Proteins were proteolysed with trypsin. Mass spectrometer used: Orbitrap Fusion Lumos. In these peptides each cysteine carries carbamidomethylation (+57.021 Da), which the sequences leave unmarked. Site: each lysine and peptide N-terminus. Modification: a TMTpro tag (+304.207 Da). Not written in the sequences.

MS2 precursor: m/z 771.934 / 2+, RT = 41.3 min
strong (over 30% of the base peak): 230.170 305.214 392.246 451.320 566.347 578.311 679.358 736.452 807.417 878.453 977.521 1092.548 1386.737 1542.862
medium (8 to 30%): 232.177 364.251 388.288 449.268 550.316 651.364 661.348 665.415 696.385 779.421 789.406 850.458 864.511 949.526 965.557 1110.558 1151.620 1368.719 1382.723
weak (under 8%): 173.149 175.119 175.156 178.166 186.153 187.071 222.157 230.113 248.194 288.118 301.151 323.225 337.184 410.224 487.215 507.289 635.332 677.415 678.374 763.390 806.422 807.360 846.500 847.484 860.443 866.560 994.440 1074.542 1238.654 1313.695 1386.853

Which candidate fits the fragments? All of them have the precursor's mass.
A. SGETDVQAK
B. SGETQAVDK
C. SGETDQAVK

Final answer: B, SGETQAVDK.

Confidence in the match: 99%
What each peak is: internal-GE 187.071; internal-TQ 230.113; internal-GET 288.118; internal-TQA 301.151; whole tag 305.214; a1 364.251; b1 392.246; b2 449.268; y1 451.320; a3 550.316; y2 566.347; b3 578.311; a4 651.364; b4-18 661.348; y3 665.415; b4 679.358; y4 736.452; a5 779.421; b5-18 789.406; b5 807.417; y5-18 846.500; y5-17 847.484; a6 850.458; b6-18 860.443; y5 864.511; b6 878.453; a7 949.526; y6 965.557; b7 977.521; b8-18 1074.542; b8 1092.548; y8 1151.620; prec 1542.862